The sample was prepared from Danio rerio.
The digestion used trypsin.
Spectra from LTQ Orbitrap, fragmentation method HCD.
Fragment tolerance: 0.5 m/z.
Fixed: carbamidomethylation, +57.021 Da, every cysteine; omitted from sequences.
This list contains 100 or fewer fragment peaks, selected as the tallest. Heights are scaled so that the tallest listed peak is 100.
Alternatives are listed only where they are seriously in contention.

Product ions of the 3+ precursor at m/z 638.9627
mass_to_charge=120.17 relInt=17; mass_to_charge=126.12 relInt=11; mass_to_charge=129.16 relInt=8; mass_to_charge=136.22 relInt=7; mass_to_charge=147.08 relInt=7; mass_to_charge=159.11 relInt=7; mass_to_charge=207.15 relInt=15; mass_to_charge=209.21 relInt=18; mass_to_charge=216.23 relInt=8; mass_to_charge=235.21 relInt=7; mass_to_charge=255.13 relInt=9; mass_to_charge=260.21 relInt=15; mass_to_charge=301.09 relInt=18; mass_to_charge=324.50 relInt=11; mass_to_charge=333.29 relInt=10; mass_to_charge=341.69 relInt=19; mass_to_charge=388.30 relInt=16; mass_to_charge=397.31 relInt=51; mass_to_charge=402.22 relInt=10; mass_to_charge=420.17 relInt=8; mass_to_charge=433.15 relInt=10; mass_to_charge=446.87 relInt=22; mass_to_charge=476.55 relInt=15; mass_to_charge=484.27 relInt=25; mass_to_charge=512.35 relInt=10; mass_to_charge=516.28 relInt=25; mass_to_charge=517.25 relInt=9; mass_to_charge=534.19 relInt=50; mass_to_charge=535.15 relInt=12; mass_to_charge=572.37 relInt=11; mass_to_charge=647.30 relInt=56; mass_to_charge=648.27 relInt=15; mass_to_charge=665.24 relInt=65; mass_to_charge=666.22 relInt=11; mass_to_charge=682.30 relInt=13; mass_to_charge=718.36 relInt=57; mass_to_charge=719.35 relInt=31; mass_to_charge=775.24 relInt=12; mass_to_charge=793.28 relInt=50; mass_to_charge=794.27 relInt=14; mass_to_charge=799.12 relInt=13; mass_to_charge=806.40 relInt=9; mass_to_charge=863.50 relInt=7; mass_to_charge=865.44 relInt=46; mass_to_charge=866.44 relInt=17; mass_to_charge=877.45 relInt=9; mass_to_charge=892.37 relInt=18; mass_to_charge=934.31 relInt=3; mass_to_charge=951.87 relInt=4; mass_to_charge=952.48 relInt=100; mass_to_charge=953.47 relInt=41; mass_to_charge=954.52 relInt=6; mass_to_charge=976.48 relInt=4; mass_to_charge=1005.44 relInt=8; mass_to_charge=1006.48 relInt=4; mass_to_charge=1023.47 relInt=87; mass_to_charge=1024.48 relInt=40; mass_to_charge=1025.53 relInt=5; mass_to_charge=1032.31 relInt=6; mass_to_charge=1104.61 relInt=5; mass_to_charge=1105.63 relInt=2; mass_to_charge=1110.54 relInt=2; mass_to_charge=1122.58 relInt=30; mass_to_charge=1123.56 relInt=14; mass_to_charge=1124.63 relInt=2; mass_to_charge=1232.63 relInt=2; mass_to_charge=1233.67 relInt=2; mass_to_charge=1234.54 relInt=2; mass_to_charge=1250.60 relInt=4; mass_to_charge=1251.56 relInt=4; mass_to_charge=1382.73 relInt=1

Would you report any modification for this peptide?
Yes, it carries acetylation on the N-terminus and oxidation on M1.

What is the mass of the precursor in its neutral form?
That works out to 1913.866 Da: (m/z − 1.00728) × 3.

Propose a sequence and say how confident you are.
(+42.01)-M(+15.99)ETNMQVASFAYSHIK
Conf.: good

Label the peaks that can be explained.
120.17 imm. F, 129.16 y(1)-H2O, 136.22 imm. Y, 147.08 y(1), 260.21 y(2), 301.09 b(2)-H2O, 333.29 b(5)^2, 397.31 y(3), 402.22 b(3)-H2O, 420.17 b(3), 433.15 y(7)^2, 446.87 b(7)^2, 476.55 y(8)^2, 484.27 y(4), 512.35 y(9)^2, 534.19 b(4), 535.15 b(4)+i, 647.30 y(5), 648.27 y(5)+i, 665.24 b(5), 666.22 b(5)+i, 682.30 y(12)-H2O^2, 718.36 y(6), 719.35 y(6)+i, 775.24 b(6)-H2O, 793.28 b(6), 794.27 b(6)+i, 799.12 y(14)^2, 863.50 y(15)^2, 865.44 y(7), 866.44 y(7)+i, 892.37 b(7), 952.48 y(8), 953.47 y(8)+i, 1005.44 y(9)-H2O, 1023.47 y(9), 1024.48 y(9)+i, 1032.31 b(9)-H2O, 1104.61 y(10)-H2O, 1105.63 y(10)-H2O+i, 1122.58 y(10), 1123.56 y(10)+i, 1232.63 y(11)-H2O, 1233.67 y(11)-NH3, 1234.54 y(11)-NH3+i, 1250.60 y(11), 1251.56 y(11)+i